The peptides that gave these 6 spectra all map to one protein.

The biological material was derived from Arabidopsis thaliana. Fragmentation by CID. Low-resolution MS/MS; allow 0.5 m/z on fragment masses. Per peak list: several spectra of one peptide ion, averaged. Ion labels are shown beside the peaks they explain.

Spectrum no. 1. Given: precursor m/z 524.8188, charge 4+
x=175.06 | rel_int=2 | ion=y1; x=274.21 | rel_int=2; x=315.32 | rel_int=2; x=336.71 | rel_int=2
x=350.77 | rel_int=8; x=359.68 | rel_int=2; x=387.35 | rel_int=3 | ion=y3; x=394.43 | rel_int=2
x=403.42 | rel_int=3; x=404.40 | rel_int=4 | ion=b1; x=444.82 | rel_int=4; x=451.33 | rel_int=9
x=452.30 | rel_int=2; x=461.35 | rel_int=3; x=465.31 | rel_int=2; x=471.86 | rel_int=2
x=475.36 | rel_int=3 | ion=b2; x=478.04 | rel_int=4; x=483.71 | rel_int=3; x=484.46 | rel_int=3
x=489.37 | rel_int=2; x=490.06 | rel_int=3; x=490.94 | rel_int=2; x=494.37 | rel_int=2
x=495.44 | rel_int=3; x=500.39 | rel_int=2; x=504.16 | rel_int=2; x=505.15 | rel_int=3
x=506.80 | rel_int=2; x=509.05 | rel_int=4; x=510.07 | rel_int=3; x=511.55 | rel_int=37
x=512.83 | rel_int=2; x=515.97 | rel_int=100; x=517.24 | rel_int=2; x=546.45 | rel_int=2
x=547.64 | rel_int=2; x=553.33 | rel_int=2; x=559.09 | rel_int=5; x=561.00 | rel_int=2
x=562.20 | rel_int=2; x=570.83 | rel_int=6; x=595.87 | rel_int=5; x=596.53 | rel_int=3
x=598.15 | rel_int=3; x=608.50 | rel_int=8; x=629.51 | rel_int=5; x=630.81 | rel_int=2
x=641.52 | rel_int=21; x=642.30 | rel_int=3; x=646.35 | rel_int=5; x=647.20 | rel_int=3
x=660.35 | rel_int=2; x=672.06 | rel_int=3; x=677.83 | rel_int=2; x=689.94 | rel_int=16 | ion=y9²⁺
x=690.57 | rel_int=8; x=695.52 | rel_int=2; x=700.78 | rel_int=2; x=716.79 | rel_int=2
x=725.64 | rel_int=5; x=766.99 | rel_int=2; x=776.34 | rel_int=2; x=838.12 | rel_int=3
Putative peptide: [iTRAQ8plex]-VAATASTEK[iTRAQ8plex]LELVR
P(correct): 99%
Lower-ranked matches: nothing close

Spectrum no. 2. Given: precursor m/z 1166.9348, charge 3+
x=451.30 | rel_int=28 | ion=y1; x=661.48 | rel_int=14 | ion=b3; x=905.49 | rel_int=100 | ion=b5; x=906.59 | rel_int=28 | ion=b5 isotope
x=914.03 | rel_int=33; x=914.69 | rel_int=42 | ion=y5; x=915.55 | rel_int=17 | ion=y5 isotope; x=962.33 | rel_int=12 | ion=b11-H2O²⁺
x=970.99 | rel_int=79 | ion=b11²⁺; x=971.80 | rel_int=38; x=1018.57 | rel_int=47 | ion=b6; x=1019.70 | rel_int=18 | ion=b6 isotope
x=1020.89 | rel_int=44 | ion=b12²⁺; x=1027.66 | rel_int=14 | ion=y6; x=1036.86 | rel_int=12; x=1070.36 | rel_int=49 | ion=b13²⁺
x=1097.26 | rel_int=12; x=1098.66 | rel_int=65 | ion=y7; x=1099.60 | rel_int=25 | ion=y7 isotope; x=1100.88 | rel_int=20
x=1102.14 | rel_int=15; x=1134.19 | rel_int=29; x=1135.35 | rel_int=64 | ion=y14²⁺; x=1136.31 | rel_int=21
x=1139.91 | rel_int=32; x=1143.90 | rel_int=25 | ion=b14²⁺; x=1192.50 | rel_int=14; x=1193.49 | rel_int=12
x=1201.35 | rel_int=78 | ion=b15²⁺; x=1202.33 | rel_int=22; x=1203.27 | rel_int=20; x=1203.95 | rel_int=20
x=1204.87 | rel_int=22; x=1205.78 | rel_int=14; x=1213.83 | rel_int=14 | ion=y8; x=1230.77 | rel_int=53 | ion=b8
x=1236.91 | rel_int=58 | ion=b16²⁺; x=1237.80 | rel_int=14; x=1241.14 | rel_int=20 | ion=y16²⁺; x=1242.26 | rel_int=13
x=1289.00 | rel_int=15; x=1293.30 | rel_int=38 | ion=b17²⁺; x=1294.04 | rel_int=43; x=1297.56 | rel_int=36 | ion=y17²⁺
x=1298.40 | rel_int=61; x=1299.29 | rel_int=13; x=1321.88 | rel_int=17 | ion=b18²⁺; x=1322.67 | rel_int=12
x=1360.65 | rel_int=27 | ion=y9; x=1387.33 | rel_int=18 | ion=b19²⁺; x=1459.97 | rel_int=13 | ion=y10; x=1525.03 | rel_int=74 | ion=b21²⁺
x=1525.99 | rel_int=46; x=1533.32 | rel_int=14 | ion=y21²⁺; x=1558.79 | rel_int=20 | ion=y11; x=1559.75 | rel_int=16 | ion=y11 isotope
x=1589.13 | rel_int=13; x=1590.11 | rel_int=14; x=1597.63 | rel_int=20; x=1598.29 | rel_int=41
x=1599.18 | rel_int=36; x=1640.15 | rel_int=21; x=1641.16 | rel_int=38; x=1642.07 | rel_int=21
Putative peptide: [iTRAQ8plex]-ENIEDLPDK[iTRAQ8plex]YDVVFDAIGMC[Carbamidomethyl]DK[iTRAQ8plex]
P(correct): 99%
Lower-ranked matches: nothing close

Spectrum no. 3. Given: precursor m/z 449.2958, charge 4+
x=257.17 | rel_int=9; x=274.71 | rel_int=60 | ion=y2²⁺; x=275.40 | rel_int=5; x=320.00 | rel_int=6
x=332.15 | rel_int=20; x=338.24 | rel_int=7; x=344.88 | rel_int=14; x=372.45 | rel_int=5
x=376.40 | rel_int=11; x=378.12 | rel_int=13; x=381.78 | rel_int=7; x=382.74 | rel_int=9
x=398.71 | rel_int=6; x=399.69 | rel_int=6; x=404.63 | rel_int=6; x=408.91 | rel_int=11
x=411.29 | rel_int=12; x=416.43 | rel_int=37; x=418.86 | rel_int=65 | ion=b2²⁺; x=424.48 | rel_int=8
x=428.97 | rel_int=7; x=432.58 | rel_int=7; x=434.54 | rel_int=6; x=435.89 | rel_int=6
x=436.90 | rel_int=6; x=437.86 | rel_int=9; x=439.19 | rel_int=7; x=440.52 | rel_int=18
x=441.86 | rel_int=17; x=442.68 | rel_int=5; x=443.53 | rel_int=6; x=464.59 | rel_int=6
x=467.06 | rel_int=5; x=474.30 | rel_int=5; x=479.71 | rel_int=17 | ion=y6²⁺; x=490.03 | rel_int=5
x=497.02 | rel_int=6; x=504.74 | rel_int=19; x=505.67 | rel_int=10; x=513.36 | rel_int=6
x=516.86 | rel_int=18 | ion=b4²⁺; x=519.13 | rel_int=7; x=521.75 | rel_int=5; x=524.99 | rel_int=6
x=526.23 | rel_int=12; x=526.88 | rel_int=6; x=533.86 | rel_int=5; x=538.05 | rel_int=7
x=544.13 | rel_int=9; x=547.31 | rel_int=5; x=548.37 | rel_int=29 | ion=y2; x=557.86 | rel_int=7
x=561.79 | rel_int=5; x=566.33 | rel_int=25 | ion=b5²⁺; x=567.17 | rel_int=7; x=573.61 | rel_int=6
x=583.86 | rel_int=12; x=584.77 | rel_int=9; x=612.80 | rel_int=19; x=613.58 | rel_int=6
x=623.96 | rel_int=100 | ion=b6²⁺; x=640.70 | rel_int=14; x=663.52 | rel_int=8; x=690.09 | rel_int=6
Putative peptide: [iTRAQ8plex]-VK[iTRAQ8plex]PVVDPK[iTRAQ8plex]
P(correct): 99%
Lower-ranked matches: nothing close

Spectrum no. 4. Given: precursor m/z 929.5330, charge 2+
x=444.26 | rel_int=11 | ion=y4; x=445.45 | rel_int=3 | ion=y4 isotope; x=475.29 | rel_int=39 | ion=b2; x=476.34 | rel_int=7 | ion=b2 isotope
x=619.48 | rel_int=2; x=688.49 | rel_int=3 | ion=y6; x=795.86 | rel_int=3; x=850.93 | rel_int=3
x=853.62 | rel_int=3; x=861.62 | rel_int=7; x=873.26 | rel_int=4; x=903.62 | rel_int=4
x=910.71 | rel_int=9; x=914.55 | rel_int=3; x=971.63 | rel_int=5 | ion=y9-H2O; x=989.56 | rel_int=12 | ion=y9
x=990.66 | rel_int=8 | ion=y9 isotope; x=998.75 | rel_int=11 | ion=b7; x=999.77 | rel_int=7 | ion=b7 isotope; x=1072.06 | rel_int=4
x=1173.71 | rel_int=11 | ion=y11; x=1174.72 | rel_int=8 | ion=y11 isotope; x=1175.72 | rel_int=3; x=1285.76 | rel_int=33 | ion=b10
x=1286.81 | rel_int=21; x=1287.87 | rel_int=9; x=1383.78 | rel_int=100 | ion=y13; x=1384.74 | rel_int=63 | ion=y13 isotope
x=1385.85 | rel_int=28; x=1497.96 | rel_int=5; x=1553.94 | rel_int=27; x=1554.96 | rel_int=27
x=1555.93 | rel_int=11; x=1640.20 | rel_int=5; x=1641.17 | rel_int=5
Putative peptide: [iTRAQ8plex]-GLPLAIETADEGLVR
P(correct): 99%
Lower-ranked matches: nothing close

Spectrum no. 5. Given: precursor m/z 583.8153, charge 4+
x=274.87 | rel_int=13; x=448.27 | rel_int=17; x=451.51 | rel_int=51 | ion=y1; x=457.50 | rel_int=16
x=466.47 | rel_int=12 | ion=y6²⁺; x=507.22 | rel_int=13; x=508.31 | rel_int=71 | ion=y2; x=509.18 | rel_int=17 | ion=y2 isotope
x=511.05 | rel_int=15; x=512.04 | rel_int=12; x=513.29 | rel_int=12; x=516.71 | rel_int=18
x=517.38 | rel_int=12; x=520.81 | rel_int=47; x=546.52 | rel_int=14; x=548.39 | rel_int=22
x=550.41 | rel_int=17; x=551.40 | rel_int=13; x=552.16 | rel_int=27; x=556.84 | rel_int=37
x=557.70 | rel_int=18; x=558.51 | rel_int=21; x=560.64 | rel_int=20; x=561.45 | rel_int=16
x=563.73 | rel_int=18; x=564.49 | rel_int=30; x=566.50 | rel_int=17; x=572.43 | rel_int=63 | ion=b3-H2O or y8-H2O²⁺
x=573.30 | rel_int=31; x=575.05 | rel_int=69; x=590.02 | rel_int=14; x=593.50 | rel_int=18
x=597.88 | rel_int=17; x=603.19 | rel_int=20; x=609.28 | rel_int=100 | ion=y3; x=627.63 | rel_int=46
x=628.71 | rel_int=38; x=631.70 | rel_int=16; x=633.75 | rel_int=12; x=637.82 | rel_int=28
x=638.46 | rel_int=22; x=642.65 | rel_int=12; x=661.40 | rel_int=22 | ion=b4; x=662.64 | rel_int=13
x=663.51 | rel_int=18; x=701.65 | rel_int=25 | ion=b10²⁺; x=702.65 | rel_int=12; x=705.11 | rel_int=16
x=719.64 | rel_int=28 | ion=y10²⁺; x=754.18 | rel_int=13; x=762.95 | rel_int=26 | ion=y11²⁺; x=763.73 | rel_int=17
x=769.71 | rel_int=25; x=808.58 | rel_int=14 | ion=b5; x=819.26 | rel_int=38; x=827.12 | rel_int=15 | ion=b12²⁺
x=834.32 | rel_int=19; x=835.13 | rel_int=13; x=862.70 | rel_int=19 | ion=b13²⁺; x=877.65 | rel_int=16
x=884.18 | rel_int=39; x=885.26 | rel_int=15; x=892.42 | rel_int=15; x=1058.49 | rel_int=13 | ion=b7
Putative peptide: [iTRAQ8plex]-VADAFSYLETNHATGK[iTRAQ8plex]
P(correct): 99%
Lower-ranked matches: nothing close

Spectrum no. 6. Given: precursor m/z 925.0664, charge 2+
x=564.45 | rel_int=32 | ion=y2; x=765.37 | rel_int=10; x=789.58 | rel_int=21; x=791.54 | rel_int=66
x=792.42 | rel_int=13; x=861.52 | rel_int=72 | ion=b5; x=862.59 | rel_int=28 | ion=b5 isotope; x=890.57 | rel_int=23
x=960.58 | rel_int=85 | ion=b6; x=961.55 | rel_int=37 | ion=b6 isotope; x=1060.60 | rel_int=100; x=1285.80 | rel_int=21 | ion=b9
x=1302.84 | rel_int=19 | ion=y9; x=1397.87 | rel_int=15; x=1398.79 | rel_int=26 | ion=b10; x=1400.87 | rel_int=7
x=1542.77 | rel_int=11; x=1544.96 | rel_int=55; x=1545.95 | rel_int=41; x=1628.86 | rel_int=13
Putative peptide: [iTRAQ8plex]-LESNIVVPEIK[iTRAQ8plex]
P(correct): 98%
Lower-ranked matches: nothing close

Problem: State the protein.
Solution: NADPH-dependent alkenal/one oxidoreductase, chloroplastic (AOR, Q9ZUC1).

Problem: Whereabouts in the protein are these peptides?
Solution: LESNIVVPEIK (94-104), GLPLAIETADEGLVR (207-221), VAATASTEKLELVR (256-269), ENIEDLPDKYDVVFDAIGMCDK (282-303), VKPVVDPK (349-356), VADAFSYLETNHATGK (364-379).

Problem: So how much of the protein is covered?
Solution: The sequence coverage is 86 of 386 residues, equal to 22%.